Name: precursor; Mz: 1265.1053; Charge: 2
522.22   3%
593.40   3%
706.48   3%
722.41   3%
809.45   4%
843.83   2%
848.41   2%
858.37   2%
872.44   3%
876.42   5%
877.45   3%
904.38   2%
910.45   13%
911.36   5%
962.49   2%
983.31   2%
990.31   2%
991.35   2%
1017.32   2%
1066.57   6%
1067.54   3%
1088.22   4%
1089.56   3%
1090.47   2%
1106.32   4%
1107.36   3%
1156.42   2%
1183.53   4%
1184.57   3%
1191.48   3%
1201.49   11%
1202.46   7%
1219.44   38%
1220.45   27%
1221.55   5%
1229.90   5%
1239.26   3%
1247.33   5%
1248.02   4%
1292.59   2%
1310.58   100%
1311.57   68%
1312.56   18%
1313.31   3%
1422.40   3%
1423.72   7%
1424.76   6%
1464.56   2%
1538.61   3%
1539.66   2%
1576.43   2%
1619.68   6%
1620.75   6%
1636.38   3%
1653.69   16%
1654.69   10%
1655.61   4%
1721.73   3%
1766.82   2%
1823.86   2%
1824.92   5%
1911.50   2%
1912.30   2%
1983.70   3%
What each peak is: 522.22 -> y4, 593.40 -> y5, 722.41 -> y6, 809.45 -> y7, 910.45 -> y8, 1066.57 -> y10, 1310.58 -> y12, 1423.72 -> y13, 1538.61 -> y14, 1653.69 -> y15, 1766.82 -> y16, 1823.86 -> y17, 876.42 -> b9, 1106.32 -> b11, 1219.44 -> b12, 1619.68 -> b16, 1292.59 -> y12-H2O, 858.37 -> b9-H2O, 1201.49 -> b12-H2O, 848.41 -> a9, 1191.48 -> a12, 877.45 -> b9 13C, 911.36 -> y8 13C, 1067.54 -> y10 13C, 1107.36 -> b11 13C, 1202.46 -> b12-H2O 13C, 1220.45 -> b12 13C, 1311.57 -> y12 13C, 1424.76 -> y13 13C, 1539.66 -> y14 13C, 1620.75 -> b16 13C, 1654.69 -> y15 13C
Best match: AFEEAASGIDDIPFGVTSEADLFK (prob. 99%)
Formula: C114H169N25O40
Calculated monoisotopic mass: 2528.1959 Da
Order not shown by the fragments: A1-S7, P13-F14, G15-V16, D21-K24

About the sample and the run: The sample originates from Magallana gigas. Conditions of this sample: material: gill mitochondria; extract: phosphoprotein-enriched mitochondrial proteins. Peptides were generated by digestion with trypsin. MS2 resolution: low (0.5 m/z tolerance).